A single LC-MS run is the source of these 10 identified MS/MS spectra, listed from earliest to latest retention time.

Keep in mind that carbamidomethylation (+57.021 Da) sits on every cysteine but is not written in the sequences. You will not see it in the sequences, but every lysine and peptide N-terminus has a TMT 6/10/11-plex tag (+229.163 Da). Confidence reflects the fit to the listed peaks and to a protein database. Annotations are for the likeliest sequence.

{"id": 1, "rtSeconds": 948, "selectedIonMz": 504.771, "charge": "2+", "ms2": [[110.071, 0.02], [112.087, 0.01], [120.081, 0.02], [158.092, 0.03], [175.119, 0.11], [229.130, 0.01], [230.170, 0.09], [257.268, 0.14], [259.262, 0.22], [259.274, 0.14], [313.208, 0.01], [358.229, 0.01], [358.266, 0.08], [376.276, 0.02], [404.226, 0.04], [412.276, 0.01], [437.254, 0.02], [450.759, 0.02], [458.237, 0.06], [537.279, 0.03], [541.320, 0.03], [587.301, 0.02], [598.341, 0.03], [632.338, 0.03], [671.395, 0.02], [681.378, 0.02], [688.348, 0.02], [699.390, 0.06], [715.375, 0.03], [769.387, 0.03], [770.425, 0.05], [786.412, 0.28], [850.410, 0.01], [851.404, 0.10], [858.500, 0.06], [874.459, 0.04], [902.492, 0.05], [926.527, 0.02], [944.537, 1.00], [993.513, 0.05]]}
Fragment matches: [(175.119, "y1"), (404.226, "y4"), (632.338, "y6"), (158.092, "y1-17"), (229.130, "y2-17"), (412.276, "b2-64"), (541.320, "b3-64"), (587.301, "b3-18"), (598.341, "b4-64"), (699.390, "b5-64"), (770.425, "b6-64"), (112.087, "imm(R-17)"), (230.170, "cleaved tag")]
Putative IDs:
* M[Oxidation]VEGTAR (90%)

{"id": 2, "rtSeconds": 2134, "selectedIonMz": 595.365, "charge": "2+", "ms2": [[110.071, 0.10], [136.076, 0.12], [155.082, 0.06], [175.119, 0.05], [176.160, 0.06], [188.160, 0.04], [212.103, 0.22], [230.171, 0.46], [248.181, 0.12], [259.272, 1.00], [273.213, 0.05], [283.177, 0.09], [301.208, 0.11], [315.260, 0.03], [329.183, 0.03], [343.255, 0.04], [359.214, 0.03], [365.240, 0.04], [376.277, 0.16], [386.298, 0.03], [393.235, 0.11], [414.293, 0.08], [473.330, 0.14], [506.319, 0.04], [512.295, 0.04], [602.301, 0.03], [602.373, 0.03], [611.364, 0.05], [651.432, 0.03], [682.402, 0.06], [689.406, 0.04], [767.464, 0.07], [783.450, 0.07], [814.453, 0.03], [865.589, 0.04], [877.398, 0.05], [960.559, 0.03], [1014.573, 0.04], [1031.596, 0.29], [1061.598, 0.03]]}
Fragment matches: [(376.277, "y1"), (343.255, "b1"), (414.293, "b2"), (814.453, "b6"), (315.260, "a1"), (386.298, "a2"), (230.171, "cleaved tag")]
Putative IDs:
* LAEAEAK (90%)

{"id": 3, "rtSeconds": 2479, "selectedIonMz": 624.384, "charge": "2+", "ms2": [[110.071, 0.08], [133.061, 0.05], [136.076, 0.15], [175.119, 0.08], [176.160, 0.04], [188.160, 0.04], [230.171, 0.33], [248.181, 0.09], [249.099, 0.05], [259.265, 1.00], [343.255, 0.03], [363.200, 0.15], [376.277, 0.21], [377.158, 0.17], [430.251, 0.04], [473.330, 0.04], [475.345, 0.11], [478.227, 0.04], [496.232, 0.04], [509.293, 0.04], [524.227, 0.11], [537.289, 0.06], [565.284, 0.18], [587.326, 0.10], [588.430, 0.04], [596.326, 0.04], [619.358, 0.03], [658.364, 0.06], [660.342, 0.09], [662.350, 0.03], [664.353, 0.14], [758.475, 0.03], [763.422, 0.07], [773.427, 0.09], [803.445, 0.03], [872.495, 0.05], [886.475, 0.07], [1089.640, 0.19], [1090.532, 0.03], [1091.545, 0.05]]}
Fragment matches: [(376.277, "y1"), (475.345, "y2"), (588.430, "y3"), (430.251, "b2"), (660.342, "b4"), (773.427, "b5"), (872.495, "b6"), (230.171, "cleaved tag")]
Putative IDs:
* AETELVK (90%)

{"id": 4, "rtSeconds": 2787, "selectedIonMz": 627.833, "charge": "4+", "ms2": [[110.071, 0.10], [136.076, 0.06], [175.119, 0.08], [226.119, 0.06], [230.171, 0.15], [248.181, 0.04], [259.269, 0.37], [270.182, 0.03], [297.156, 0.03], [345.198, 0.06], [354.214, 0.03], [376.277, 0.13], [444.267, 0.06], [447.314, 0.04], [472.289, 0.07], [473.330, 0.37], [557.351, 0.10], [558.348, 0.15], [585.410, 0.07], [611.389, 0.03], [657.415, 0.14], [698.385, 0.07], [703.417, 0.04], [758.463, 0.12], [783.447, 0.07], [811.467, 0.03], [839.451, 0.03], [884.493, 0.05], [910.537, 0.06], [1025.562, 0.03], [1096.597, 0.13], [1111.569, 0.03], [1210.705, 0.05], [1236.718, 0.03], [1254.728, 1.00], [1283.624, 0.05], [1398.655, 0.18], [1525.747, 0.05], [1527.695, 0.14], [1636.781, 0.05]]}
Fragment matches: [(376.277, "y1"), (473.330, "y2"), (1111.569, "y8"), (1525.747, "y12"), (558.348, "b4"), (657.415, "b5"), (758.463, "b6"), (1636.781, "y13-17"), (110.071, "imm(H)"), (230.171, "cleaved tag")]
Putative IDs:
* LTGGVTPQGDLEGNTHNDPK (90%)
Looks chimeric with: DVIPETPVR (2+), giving y1 175.119, b2 444.267, y4 472.289, b3 557.351, y6 698.385, b5 783.447, y7 811.467, b6 884.493, y8 910.537

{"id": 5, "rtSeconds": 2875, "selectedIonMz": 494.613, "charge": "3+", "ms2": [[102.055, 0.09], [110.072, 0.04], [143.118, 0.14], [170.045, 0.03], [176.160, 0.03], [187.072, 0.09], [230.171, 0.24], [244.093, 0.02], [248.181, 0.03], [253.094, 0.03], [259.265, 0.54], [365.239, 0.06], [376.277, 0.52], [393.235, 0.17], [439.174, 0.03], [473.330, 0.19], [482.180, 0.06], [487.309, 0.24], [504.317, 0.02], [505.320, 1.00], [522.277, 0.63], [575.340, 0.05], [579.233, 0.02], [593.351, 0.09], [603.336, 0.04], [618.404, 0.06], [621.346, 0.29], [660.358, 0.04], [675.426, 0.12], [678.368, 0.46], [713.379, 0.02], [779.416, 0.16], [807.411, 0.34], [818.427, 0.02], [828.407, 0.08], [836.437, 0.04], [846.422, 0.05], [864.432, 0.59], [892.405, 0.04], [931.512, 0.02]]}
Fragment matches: [(376.277, "y1"), (505.320, "y2"), (618.404, "y3"), (675.426, "y4"), (393.235, "b1"), (522.277, "b2"), (621.346, "b3"), (678.368, "b4"), (807.411, "b5"), (864.432, "b6"), (487.309, "y2-18"), (603.336, "b3-18"), (660.358, "b4-18"), (846.422, "b6-18"), (365.239, "a1"), (593.351, "a3"), (779.416, "a5"), (836.437, "a6"), (187.072, "internal GE"), (244.093, "internal GEG"), (102.055, "imm(E)"), (230.171, "cleaved tag")]
Putative IDs:
* YEVGEGIEK (99%)

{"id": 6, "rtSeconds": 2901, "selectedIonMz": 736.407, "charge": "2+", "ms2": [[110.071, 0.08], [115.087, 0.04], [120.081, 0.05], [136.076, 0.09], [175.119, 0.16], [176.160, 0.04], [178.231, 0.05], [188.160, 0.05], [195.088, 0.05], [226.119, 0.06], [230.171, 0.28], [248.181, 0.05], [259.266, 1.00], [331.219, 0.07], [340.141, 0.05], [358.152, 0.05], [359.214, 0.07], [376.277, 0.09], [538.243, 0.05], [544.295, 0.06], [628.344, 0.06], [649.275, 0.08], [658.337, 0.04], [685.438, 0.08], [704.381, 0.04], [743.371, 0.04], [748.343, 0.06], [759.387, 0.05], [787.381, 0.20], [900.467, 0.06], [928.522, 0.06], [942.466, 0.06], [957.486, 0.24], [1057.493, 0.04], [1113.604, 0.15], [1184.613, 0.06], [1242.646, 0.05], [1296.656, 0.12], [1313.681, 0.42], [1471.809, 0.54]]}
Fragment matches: [(175.119, "y1"), (685.438, "y6"), (928.522, "y9"), (1113.604, "y11"), (359.214, "b1"), (544.295, "b3"), (658.337, "b5"), (787.381, "b6"), (900.467, "b7"), (957.486, "b8"), (1184.613, "b10"), (331.219, "a1"), (759.387, "a6"), (1471.809, "p"), (230.171, "cleaved tag")]
Putative IDs:
* EGQGGELGINIR (99%)

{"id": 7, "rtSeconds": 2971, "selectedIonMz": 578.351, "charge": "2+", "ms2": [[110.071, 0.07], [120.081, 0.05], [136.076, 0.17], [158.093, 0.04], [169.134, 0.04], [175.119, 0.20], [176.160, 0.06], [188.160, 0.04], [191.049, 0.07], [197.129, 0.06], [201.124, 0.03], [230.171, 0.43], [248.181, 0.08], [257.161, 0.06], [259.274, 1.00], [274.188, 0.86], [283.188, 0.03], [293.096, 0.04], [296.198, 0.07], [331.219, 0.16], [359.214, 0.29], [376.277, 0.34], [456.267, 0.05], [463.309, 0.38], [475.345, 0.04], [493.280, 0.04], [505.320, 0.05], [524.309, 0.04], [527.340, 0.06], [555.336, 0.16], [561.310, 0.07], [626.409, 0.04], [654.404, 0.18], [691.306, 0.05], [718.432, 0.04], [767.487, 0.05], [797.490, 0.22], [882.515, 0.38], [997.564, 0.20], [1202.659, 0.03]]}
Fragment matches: [(175.119, "y1"), (274.188, "y2"), (797.490, "y7"), (359.214, "b1"), (456.267, "b2"), (555.336, "b3"), (654.404, "b4"), (767.487, "b5"), (882.515, "b6"), (158.093, "y1-17"), (257.161, "y2-17"), (331.219, "a1"), (527.340, "a3"), (626.409, "a4"), (169.134, "internal PV-28"), (197.129, "internal PV"), (296.198, "internal PVV"), (524.309, "internal PVVID"), (230.171, "cleaved tag")]
Putative IDs:
* EPVVIDVR (99%)

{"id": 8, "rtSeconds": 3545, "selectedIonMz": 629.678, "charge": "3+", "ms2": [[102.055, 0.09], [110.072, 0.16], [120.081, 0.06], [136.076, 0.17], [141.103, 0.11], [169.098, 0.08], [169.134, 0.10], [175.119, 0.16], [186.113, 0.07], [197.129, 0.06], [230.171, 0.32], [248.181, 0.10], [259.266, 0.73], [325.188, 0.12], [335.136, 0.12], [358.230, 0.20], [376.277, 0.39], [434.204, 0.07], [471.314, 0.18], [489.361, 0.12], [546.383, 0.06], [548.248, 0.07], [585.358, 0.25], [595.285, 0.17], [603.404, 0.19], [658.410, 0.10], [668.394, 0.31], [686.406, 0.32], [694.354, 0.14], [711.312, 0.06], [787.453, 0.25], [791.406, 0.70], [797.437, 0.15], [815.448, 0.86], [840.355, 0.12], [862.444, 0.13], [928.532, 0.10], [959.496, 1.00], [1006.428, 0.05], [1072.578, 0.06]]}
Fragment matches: [(175.119, "y1"), (595.285, "y4"), (694.354, "y5"), (791.406, "y6"), (862.444, "y7"), (959.496, "y8"), (1072.578, "y9"), (358.230, "b1"), (471.314, "b2"), (585.358, "b3"), (686.406, "b4"), (815.448, "b5"), (928.532, "b6"), (668.394, "b4-18"), (797.437, "b5-18"), (658.410, "a4"), (787.453, "a5"), (141.103, "internal PA-28"), (169.098, "internal PA"), (169.134, "internal PV-28"), (197.129, "internal PV"), (325.188, "internal PVQ"), (102.055, "imm(E)"), (136.076, "imm(Y)"), (230.171, "cleaved tag")]
Putative IDs:
* QLNTEIPAPVQYER (99%)

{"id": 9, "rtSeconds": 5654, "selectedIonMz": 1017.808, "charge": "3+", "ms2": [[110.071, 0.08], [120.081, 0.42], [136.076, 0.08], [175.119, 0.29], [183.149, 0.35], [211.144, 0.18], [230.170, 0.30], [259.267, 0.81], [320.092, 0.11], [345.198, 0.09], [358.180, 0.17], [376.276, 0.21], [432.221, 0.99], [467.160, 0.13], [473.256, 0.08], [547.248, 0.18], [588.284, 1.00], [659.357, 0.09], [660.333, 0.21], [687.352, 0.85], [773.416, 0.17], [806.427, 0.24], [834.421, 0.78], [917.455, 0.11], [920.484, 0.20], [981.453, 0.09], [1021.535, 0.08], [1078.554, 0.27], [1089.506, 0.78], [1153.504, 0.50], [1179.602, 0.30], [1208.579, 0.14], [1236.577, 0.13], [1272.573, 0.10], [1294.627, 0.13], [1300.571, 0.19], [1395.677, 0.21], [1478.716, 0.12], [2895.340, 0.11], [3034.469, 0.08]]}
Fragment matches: [(175.119, "y1"), (432.221, "y4"), (345.198, "b1"), (473.256, "b2"), (588.284, "b3"), (687.352, "b4"), (834.421, "b5"), (981.453, "b6"), (1153.504, "b8"), (1300.571, "b9"), (917.455, "b6-64"), (1089.506, "b8-64"), (1236.577, "b9-64"), (659.357, "a4"), (806.427, "a5"), (1272.573, "a9"), (183.149, "internal PI-28"), (211.144, "internal PI"), (320.092, "internal M[Oxidation]GD"), (358.180, "internal PIM[Oxidation]"), (467.160, "internal FM[Oxidation]GD"), (120.081, "imm(F)"), (230.170, "cleaved tag")]
Putative IDs:
* DQDVFM[Oxidation]GDFPIM[Oxidation]TDTGTFIINGAER (90%)

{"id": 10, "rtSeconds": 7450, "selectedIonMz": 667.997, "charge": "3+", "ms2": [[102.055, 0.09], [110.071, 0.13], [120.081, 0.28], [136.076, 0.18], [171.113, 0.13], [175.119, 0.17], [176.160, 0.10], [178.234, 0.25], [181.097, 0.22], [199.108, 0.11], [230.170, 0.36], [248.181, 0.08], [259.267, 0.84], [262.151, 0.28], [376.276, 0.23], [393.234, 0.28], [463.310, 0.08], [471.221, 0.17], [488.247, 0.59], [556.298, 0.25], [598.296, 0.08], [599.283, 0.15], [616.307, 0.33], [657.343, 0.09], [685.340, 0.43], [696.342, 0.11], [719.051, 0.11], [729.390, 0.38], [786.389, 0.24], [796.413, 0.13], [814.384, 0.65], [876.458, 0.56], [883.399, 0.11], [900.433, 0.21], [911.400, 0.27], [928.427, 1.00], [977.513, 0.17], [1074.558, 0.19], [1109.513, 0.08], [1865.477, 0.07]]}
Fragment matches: [(175.119, "y1"), (262.151, "y2"), (488.247, "y4"), (616.307, "y5"), (729.390, "y6"), (876.458, "y7"), (977.513, "y8"), (1074.558, "y9"), (393.234, "b1"), (556.298, "b2"), (685.340, "b3"), (814.384, "b4"), (928.427, "b5"), (471.221, "y4-17"), (598.296, "y5-18"), (599.283, "y5-17"), (911.400, "b5-17"), (657.343, "a3"), (786.389, "a4"), (900.433, "a5"), (171.113, "internal PT-28"), (181.097, "internal PT-18"), (199.108, "internal PT"), (102.055, "imm(E)"), (120.081, "imm(F)"), (136.076, "imm(Y)"), (230.170, "cleaved tag")]
Putative IDs:
* YYEENPTFIQPESR (99%)

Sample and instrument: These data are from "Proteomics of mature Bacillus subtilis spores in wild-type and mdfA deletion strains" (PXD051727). The sample was sourced from Bacillus subtilis PY79. The sample: strain: PY79; material: mature spores; extract: high pH reversed-phase peptide fraction; fraction: 2. Proteins were proteolysed with trypsin. Analysis was carried out on Orbitrap Fusion.